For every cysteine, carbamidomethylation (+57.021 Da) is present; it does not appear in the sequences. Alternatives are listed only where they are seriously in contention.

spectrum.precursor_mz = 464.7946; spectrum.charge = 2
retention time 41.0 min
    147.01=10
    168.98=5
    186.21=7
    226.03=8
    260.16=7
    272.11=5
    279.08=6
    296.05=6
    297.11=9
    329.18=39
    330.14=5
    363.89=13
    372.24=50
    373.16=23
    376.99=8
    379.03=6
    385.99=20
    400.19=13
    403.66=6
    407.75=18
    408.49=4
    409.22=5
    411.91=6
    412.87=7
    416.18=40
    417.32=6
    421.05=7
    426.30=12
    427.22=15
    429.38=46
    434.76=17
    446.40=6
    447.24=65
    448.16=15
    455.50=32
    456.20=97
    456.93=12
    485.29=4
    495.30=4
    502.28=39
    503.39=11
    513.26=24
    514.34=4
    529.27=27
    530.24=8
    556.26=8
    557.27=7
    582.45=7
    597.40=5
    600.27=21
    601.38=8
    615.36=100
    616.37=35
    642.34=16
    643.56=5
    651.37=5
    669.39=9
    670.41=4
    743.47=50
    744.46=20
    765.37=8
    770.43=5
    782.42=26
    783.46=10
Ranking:
- ANKIELIK (99%)
Mods: none
Chemical formula: C42H77N11O12
Precursor mass error: -0.7 ppm
Explained intensity: 52%
Cleavages seen: 7 of 7
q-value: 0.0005
Source protein: Dihydrolipoyl dehydrogenase (HNR31_001962, A0A7V9Z748)
Protein's organism: Thermaerobacillus caldiproteolyticus
Order not shown by the fragments: none
Fragment matches: {"615.36": "y5", "456.20": "p-H2O++", "372.24": "y6++", "743.47": "y6", "429.38": "y7++", "502.28": "y4", "616.37": "y5 isotope", "782.42": "b7", "744.46": "y6 isotope", "427.22": "b4", "503.39": "y4 isotope", "147.01": "y1", "783.46": "b7 isotope", "297.11": "b3-NH3", "669.39": "b6", "556.26": "b5", "765.37": "b7-NH3", "260.16": "y2", "296.05": "b3-H2O", "168.98": "b2-NH3", "597.40": "y5-H2O", "651.37": "b6-H2O", "409.22": "b4-H2O", "670.41": "b6 isotope", "485.29": "y4-NH3"}

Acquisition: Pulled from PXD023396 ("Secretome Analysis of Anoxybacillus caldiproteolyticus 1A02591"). Organism(s): Thermaerobacillus caldiproteolyticus. The sample: strain: 1A02591; material: culture supernatant (secretome); medium: casein medium (0.3% casein, 0.2% yeast extract, artificial seawater, pH 7.5); time: 12 h growth at 55°C; extract: TCA/acetone precipitated proteins, trypsin digest; genome: JAEILW000000000. Enzyme: trypsin. Spectra were acquired by CID fragmentation; the instrument was LTQ Orbitrap Elite. Expect fragment mass errors of up to 0.5 m/z.